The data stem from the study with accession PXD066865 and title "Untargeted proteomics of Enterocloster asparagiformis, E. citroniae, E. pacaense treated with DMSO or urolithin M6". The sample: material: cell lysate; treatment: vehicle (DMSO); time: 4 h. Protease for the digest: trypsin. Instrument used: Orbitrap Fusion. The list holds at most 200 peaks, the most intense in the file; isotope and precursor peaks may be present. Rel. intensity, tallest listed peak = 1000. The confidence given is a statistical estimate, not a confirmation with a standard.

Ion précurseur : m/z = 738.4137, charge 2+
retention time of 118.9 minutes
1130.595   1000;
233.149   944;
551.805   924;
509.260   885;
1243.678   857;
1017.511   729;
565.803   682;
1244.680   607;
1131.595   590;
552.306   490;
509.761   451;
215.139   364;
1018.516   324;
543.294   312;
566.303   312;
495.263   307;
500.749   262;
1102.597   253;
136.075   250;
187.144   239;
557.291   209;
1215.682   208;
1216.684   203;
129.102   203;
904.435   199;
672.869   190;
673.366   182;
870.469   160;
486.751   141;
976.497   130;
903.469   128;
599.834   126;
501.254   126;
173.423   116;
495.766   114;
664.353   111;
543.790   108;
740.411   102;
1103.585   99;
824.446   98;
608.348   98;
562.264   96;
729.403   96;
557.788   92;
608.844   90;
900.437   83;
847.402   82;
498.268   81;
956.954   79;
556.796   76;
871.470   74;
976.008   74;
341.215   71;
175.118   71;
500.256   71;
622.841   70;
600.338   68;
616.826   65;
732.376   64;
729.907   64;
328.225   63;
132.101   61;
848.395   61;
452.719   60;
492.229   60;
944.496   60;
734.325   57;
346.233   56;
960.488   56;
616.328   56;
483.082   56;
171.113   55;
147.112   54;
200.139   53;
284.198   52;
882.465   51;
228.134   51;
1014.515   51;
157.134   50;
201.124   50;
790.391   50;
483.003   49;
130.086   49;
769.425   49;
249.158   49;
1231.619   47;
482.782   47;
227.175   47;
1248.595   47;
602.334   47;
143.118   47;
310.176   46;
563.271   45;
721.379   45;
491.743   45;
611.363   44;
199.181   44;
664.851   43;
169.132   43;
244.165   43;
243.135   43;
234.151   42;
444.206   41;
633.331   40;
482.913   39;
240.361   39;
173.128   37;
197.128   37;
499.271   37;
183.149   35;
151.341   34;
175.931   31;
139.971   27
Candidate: LGLGNREYNLITI (confidence 99%)
PTMs: none; Molecular formula: C66H110N18O20; Theoretical neutral mass: 1474.8144 Da; Error: -1.0 ppm; Bonds covered: 10 of 12; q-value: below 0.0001; Stretches of unproven order: L1-G2, N5-R6
Interpreted peaks: 132.101: y1; 136.075: immonium Y; 143.118: a2; 171.113: b2; 199.181: int LI-CO; 200.139: int NL-CO; 215.139: y2-H2O; 227.175: int LI; 228.134: int NL; 233.149: y2; 234.151: y2 isotope; 284.198: b3; 328.225: y3-H2O; 341.215: b4; 346.233: y3; 500.256: b9-H2O^2+; 500.749: b9-NH3^2+; 501.254: b9-NH3^2+ isotope; 509.260: b9^2+; 509.761: b9^2+ isotope; 556.796: b10-H2O^2+; 557.291: b10-NH3^2+; 557.788: b10-NH3^2+ isotope; 565.803: b10^2+; 566.303: b10^2+ isotope; 611.363: b6; 664.353: b12-NH3^2+; 664.851: b12-NH3^2+ isotope; 672.869: b12^2+; 673.366: b12^2+ isotope; 729.403: prec-H2O^2+; 729.907: prec-H2O^2+ isotope; 740.411: b7; 903.469: b8; 1017.511: b9; 1018.516: b9 isotope; 1102.597: a10; 1130.595: b10; 1131.595: b10 isotope; 1215.682: a11; 1216.684: a11 isotope; 1243.678: b11; 1244.680: b11 isotope